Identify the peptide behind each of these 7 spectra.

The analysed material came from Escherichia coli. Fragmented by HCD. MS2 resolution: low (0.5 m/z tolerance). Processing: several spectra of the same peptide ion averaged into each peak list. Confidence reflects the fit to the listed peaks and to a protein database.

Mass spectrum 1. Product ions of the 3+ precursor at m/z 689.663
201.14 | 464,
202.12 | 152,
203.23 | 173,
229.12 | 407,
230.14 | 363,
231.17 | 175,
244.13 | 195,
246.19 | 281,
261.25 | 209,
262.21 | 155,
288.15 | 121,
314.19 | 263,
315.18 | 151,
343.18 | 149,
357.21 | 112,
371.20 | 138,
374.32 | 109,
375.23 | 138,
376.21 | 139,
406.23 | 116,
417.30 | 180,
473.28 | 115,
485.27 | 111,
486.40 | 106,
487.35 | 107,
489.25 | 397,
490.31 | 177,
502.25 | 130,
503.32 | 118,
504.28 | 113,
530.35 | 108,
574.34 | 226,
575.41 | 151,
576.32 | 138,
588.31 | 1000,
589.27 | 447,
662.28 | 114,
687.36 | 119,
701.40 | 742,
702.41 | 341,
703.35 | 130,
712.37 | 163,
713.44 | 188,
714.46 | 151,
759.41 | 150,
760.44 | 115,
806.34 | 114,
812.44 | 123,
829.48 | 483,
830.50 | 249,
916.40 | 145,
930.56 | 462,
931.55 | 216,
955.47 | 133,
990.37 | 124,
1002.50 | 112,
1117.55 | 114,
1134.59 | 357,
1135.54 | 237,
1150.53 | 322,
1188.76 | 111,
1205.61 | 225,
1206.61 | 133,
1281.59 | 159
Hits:
* NAQGMC[Carbamidomethyl]SLAGFTQIVNEAR (0.99)
Explained intensity: 55%
Assigned peaks: y(5) (588.31); y(6) (701.40); y(7) (829.48); y(8) (930.56); y(5) M+1 (589.27); y(2)-NH3 (229.12); y(4) (489.25); y(10) (1134.59); y(6) M+1 (702.41); y(2) (246.19); b(3) (314.19); y(7) M+1 (830.50); y(10) M+1 (1135.54); y(11) (1205.61); y(8) M+1 (931.55); y(4) M+1 (490.31); a(4) (343.18); b(4) (371.20); y(3) (375.23); y(11) M+1 (1206.61); b(5) (502.25); b(10) (990.37); y(7)-NH3 (812.44); y(10)-NH3 (1117.55); b(6) (662.28); y(3)-H2O (357.21)

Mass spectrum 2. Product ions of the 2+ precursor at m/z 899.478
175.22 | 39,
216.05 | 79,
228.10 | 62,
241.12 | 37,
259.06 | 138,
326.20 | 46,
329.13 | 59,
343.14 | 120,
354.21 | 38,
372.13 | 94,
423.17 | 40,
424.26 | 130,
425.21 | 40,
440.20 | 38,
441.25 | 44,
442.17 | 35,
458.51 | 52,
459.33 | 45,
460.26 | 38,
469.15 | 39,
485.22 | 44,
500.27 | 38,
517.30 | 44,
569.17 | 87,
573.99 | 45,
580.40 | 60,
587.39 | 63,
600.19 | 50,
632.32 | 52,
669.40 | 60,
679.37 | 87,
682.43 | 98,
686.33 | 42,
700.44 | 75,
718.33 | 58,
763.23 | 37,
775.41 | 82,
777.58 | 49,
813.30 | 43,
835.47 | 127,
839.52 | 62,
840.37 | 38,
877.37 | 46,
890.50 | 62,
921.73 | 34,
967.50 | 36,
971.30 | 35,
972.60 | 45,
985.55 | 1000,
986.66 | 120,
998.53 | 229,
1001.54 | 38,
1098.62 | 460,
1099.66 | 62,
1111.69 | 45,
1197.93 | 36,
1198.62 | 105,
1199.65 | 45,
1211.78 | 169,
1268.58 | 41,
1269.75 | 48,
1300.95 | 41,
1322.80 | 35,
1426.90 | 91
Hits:
* EEISQLLPLEEQLEK (0.99)
Explained intensity: 54%
Assigned peaks: y(8) (985.55); y(9) (1098.62); y(10) (1211.78); b(2) (259.06); y(8) M+1 (986.66); b(6)-H2O (682.43); b(3) (372.13); y(12) (1426.90); b(5)-H2O (569.17); y(6) (775.41); b(6) (700.44); b(5) (587.39); precursor-H2O 2+ (890.50); y(9) M+1 (1099.66); b(4)-H2O (441.25); y(4) (517.30); b(7) (813.30); y(4)-NH3 (500.27); b(3)-H2O (354.21); b(2)-H2O (241.12); y(8)-H2O (967.50); y(11)-NH3 (1322.80)

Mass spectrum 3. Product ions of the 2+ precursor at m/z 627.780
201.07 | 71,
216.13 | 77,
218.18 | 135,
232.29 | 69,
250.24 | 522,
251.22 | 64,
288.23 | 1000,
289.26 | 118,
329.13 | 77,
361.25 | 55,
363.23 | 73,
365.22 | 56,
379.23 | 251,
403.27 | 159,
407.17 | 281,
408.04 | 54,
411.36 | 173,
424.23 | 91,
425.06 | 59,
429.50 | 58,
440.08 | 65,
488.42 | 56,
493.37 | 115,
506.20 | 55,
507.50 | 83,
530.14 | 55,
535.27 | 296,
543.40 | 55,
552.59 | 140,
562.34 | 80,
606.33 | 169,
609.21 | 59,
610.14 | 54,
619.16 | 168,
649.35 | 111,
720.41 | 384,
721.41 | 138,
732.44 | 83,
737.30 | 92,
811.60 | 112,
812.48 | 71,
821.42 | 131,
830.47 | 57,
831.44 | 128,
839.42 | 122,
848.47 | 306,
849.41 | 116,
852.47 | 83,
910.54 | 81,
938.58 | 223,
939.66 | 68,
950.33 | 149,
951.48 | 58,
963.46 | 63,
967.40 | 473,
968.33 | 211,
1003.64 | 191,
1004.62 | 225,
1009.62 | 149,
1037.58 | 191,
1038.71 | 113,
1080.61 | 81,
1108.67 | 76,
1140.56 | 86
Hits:
* Q[Gln->pyro-Glu]GTHQAMDDIR (0.99)
Explained intensity: 51%
Assigned peaks: y(2) (288.23); b(9) (967.40); y(6) (720.41); y(7) (848.47); b(5) (535.27); b(4) (407.17); a(4) (379.23); b(9) M+1 (968.33); b(6) (606.33); y(3) (403.27); b(9)-NH3 (950.33); y(6) M+1 (721.41); y(7)-NH3 (831.44); y(7) M+1 (849.41); y(8) 2+ (493.37); y(5) (649.35); b(7) (737.30); b(8) (852.47); b(10) (1080.61); b(9)-NH3 M+1 (951.48); y(7)-H2O (830.47); b(4) M+1 (408.04)

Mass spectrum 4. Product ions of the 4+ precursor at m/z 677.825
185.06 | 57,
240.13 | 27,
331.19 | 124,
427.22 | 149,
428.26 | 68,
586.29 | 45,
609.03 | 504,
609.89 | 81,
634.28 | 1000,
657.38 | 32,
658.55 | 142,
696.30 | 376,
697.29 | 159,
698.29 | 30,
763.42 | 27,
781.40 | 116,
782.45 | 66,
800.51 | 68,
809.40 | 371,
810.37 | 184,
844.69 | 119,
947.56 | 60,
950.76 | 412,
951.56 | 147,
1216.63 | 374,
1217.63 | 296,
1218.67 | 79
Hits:
* HSTTPN[Deamidated]GIPDDQEVPTAFEKPDVGR (0.90)
Explained intensity: 84%
Assigned peaks: y(17) 3+ (634.28); y(11) 2+ (609.03); y(17) 2+ (950.76); b(7) (696.30); y(11) (1216.63); b(8) (809.40); y(11) M+1 (1217.63); b(8) M+1 (810.37); b(4) (427.22); y(12) 2+ (658.55); y(3) (331.19); y(15) 2+ (844.69); a(8) (781.40); y(7) (800.51); y(8) (947.56)

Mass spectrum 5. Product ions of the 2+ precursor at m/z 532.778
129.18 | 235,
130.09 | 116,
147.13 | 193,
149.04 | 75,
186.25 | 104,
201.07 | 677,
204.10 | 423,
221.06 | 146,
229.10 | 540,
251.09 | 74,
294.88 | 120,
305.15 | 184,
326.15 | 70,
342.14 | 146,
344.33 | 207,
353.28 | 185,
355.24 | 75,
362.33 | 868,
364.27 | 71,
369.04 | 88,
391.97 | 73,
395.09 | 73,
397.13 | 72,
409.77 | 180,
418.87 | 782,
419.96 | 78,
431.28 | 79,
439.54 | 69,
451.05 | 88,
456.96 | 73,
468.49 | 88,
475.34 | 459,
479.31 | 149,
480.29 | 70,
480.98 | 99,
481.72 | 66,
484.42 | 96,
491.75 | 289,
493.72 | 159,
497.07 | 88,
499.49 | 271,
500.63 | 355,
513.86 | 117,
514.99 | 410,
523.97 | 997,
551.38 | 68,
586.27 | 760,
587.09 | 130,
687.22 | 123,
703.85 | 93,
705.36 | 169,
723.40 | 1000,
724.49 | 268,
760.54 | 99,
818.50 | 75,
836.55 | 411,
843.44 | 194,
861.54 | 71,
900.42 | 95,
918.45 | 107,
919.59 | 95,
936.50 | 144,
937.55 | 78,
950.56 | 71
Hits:
* DLLHSHGTGK (0.99)
Explained intensity: 68%
Assigned peaks: y(7) (723.40); precursor-H2O 2+ (523.97); y(4) (362.33); y(8) 2+ (418.87); y(6) (586.27); a(2) (201.07); b(2) (229.10); y(9) 2+ (475.34); y(2) (204.10); y(8) (836.55); y(5) (499.49); y(7) M+1 (724.49); y(1)-H2O (129.18); b(8)-H2O (843.44); y(1) (147.13); y(3) (305.15); y(7)-H2O (705.36); b(4) (479.31); b(3) (342.14); y(6) M+1 (587.09); b(9) (918.45); y(2)-H2O (186.25); b(7) (760.54); b(9)-H2O (900.42); b(8) 2+ (431.28); y(8)-H2O (818.50); b(8) (861.54)

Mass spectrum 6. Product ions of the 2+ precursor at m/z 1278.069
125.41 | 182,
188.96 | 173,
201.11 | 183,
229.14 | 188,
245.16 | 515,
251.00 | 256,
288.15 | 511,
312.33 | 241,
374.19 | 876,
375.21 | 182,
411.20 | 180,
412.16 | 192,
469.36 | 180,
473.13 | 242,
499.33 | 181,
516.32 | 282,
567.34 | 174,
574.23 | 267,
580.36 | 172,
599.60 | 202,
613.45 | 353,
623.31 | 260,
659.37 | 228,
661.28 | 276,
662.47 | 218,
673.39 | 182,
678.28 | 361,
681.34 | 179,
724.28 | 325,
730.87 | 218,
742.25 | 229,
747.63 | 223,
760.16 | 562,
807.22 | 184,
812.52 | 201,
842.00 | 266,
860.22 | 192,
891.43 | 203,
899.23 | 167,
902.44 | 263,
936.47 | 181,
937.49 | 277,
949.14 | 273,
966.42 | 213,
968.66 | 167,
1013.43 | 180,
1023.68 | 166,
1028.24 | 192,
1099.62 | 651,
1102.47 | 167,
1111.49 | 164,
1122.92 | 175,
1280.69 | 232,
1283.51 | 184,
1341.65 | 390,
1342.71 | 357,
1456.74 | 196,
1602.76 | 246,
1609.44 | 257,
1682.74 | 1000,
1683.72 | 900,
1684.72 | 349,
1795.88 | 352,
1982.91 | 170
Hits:
* DEEVTGELPEDLEYEEFNEIR (0.99)
Explained intensity: 49%
Assigned peaks: y(13) (1682.74); y(13) M+1 (1683.72); b(3) (374.19); y(8) (1099.62); b(7) (760.16); b(2) (245.16); y(2) (288.15); y(10) (1341.65); y(5) (678.28); y(10) M+1 (1342.71); b(6)-H2O (613.45); y(14) (1795.88); y(5)-NH3 (661.28); b(5) (574.23); y(13) 2+ (842.00); b(4) (473.13); b(7)-H2O (742.25); y(11) or b(13) (1456.74); y(6) (807.22); b(3) M+1 (375.21); y(7) (936.47)

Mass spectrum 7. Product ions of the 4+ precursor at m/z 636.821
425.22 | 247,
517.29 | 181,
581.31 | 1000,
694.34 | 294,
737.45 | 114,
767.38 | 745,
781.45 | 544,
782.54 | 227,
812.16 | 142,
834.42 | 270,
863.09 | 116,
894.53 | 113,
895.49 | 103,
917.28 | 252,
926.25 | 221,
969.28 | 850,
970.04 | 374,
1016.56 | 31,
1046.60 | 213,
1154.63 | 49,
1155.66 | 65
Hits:
* NIGDAHTIGTRPDNGMLSLGVSYR (0.90)
Explained intensity: 61%
Assigned peaks: y(5) (581.31); y(18) 2+ (969.28); y(7) (781.45); y(6) (694.34); b(18)-H2O 2+ or b(18)-NH3 2+ (917.28); y(3) (425.22); y(7) M+1 (782.54); b(18) 2+ (926.25); y(8) (894.53)